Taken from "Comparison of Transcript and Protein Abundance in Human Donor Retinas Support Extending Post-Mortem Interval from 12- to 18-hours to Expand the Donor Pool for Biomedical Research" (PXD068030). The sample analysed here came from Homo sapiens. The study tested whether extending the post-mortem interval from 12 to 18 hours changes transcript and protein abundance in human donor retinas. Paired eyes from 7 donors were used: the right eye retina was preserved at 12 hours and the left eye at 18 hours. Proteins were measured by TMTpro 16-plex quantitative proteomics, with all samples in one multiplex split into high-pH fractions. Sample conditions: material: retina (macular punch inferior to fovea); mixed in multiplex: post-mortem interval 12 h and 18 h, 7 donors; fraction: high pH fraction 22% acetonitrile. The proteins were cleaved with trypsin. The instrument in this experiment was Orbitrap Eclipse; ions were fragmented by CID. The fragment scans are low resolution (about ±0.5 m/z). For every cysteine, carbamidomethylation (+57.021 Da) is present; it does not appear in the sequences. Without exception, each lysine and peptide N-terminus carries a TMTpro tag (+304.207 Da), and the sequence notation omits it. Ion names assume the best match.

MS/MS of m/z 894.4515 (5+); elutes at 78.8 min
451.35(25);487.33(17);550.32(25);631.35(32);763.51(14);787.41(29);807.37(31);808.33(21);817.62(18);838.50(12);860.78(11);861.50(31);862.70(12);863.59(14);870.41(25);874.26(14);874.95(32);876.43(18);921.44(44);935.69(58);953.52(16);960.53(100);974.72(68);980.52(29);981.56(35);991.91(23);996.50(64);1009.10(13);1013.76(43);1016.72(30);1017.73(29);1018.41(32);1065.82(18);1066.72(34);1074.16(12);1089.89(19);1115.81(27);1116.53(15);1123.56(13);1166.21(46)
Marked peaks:
* 487.33 = y4
* 631.35 = y6
* 787.41 = y8
* 1009.10 = b25^3
* 1166.21 = b29^3
* 1089.89 = b27^3 or y29^3
* 1123.56 = b28^3 or b18^2
Likeliest peptide: ELTVDPTAAGDVRPIMHHPPNQIDDLETQWGVGSSPQR
Confidence: toss-up
Neutral mass: 4467.221 Da